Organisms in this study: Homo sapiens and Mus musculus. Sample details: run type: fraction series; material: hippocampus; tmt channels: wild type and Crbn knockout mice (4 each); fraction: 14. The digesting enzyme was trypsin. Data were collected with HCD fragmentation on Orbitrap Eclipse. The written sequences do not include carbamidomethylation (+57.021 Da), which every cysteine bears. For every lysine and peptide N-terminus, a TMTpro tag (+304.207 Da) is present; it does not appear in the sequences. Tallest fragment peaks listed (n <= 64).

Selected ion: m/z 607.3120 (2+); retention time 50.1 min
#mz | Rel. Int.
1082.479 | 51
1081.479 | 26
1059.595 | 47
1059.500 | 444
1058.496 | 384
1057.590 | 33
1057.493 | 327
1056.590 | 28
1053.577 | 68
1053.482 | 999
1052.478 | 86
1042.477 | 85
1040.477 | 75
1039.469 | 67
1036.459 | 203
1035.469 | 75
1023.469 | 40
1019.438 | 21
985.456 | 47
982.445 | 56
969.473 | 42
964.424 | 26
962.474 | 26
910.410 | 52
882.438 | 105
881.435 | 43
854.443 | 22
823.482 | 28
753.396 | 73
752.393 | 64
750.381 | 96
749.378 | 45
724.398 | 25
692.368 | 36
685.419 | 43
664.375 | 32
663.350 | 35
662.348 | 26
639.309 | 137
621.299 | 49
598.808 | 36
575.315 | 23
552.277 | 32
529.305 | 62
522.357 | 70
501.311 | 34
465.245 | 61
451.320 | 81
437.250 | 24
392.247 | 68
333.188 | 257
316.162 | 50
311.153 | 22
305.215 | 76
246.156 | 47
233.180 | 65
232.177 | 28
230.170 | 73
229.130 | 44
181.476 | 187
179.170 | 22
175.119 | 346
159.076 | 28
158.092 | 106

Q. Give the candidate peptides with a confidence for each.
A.
- CSSLESAR (99%)

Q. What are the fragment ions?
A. y_1-NH3 at 158.092, y_1 at 175.119, y_2-NH3 at 229.130, y_2 at 246.156, cleaved tag at 305.215, y_3-NH3 at 316.162, y_3 at 333.188, a_1 at 437.250, b_1 at 465.245, b_2 at 552.277, y_5 at 575.315, b_3-H2O at 621.299, b_3 at 639.309, y_6 at 662.348, a_4 at 724.398, y_7 at 749.378, b_4 at 752.393, b_5 at 881.435

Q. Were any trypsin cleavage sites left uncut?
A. Zero.

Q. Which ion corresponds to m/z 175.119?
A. What appears at m/z 175.119 is y_1, namely the last residue (R), charge 1+.

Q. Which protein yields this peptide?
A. E3 ubiquitin-protein ligase HECW2 (HECW2, Q9P2P5, Homo sapiens), residues 660 to 667 (not unique: other genes encoding it, 1).

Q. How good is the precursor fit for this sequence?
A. Calculated m/z 607.3119 implies an error of +0.1 ppm.